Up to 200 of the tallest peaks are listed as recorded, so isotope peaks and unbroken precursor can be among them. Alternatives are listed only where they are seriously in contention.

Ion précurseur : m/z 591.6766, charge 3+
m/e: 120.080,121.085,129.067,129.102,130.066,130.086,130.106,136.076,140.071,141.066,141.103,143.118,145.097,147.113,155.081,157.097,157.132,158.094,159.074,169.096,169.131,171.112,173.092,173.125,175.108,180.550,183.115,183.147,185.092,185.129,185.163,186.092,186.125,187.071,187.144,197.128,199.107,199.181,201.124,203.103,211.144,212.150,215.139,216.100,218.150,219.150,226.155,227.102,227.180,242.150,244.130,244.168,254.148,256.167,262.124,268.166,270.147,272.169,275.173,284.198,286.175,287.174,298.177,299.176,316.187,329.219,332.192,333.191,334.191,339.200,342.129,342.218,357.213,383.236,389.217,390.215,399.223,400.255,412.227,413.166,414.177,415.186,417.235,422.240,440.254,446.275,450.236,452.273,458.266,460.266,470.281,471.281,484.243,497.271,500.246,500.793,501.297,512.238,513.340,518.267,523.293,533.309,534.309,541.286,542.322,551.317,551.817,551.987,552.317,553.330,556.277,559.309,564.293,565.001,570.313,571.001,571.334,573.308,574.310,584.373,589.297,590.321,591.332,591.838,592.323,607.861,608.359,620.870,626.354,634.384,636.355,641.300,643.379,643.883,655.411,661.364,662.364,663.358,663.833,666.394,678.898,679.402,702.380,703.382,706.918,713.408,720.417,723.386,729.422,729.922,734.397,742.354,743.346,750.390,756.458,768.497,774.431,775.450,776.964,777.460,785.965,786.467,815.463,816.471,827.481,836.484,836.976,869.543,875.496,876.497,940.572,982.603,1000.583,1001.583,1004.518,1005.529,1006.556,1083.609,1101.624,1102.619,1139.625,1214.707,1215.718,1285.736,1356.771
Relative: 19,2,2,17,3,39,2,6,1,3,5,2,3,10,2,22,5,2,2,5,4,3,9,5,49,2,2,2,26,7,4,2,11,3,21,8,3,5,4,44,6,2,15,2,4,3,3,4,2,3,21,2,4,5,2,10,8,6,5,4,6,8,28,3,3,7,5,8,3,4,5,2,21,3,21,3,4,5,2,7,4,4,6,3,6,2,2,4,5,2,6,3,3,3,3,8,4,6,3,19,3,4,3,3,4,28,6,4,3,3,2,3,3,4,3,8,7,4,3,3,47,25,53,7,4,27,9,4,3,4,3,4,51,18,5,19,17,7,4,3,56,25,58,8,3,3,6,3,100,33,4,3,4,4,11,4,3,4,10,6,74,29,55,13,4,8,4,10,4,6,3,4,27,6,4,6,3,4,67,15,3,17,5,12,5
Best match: TTLTAAITK(cam)ILAEGGGAK - highly likely, 90%
Formula: C77H137N21O26; Calculated monoisotopic mass: 1772.0044 Da; Intensity explained: 68%; Backbone bonds with an ion: 16 of 17; Measured neutral mass: 1772.008 Da; Order taken from the database: A12-E13
Ions assigned: {"129.067": "int. GA", "129.102": "y1-H2O", "130.086": "y1-NH3", "130.106": "y1-H2O M+1", "145.097": "int. TA-CO", "147.113": "y1", "155.081": "int. TA-H2O", "157.132": "int. AI-CO", "173.092": "int. TA", "175.108": "a2", "185.092": "b2-H2O", "185.129": "int. AI", "187.071": "int. EG", "187.144": "int. TL-CO", "197.128": "int. TL-H2O", "201.124": "y2-NH3", "203.103": "b2", "215.139": "int. TL", "218.150": "y2", "244.130": "int. TAA", "256.167": "int. AAI", "268.166": "int. LTA-H2O", "275.173": "y3", "286.175": "int. LTA", "287.174": "int. TK(cam)", "298.177": "b3-H2O", "316.187": "b3", "332.192": "y4", "357.213": "int. LTAA", "389.217": "y5", "399.223": "b4-H2O", "400.255": "int. ITK(cam)", "417.235": "b4", "500.246": "y6-H2O", "500.793": "y10++", "501.297": "y10++ M+1", "513.340": "int. ITK(cam)I", "551.317": "y11++", "551.817": "y11++ M+1", "552.317": "y11++ M+2", "559.309": "b6", "589.297": "y7", "607.861": "y12++", "608.359": "y12++ M+1", "634.384": "y13-H2O++", "643.379": "y13++", "643.883": "y13++ M+1", "678.898": "y14++", "679.402": "y14++ M+1", "702.380": "y8", "703.382": "y8 M+1", "720.417": "y15-H2O++", "729.422": "y15++", "729.922": "y15++ M+1", "776.964": "y16-H2O++", "777.460": "y16-H2O++ M+1", "785.965": "y16++", "786.467": "y16++ M+1", "815.463": "y9", "816.471": "y9 M+1", "827.481": "y17-H2O++", "836.484": "y17++", "1000.583": "y10", "1001.583": "y10 M+1", "1083.609": "y11-H2O", "1101.624": "y11", "1102.619": "y11 M+1", "1214.707": "y12", "1215.718": "y12 M+1", "1285.736": "y13", "1356.771": "y14"}

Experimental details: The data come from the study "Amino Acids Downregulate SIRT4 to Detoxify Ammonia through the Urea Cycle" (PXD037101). The sample material stems from Mus musculus. Peptides were produced with trypsin as the protease. The peptide ions were fragmented by HCD; the mass spectrometer was Orbitrap Fusion Lumos.